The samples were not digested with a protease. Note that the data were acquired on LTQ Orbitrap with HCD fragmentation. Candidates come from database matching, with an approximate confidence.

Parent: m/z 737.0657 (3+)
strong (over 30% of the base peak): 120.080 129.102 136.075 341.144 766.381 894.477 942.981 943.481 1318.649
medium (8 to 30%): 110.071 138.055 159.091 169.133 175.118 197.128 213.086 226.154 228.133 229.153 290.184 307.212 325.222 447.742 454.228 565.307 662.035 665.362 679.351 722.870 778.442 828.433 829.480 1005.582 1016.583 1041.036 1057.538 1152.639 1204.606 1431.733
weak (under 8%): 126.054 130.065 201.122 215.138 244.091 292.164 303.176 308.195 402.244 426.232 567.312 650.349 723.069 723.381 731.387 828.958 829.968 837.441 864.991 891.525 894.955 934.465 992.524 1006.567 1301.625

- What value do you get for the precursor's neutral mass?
  2208.175 Da, where the mass equals 3 times (m/z − 1.00728).

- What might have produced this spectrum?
  - KPVPDQIINFYKSNYVQR (0.99)

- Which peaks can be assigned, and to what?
  y1 at 175.118, y2 at 303.176, y3 at 402.244, y4 at 565.307, y5 at 679.351, y6 at 766.381, y7 at 894.477, y7²⁺ at 447.742, y8 at 1057.538, y9 at 1204.606, y10 at 1318.649, y11 at 1431.733, y15²⁺ at 942.981, y16²⁺ at 992.524, y17²⁺ at 1041.036, b2 at 226.154, b3 at 325.222, b6 at 665.362, b7 at 778.442, b8 at 891.525, b10 at 1152.639, y10-NH3 at 1301.625, y13-NH3²⁺ at 828.433, y15-NH3²⁺ at 934.465, b3-H2O at 307.212, b3-NH3 at 308.195, precursor-NH3³⁺ at 731.387, internal PV-CO at 169.133, internal PV at 197.128, internal PD at 213.086, internal IN at 228.133, internal DQ at 244.091, internal YK at 292.164, internal PDQ at 341.144, internal PDQI at 454.228, internal PDQII at 567.312, internal PVPDQI at 650.349, immonium F at 120.080, immonium Y at 136.075, y15²⁺+i at 943.481

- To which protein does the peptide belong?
  Dedicator of cytokinesis protein 2 (DOCK2, Q92608), residues 1424 to 1441.

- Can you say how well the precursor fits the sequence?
  The error is +2.8 ppm relative to the theoretical m/z of 737.0637.

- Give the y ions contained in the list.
  y1, y2, y3, y4, y5, y6, y7, y8, y9, y10, y11, y15, y16 and y17.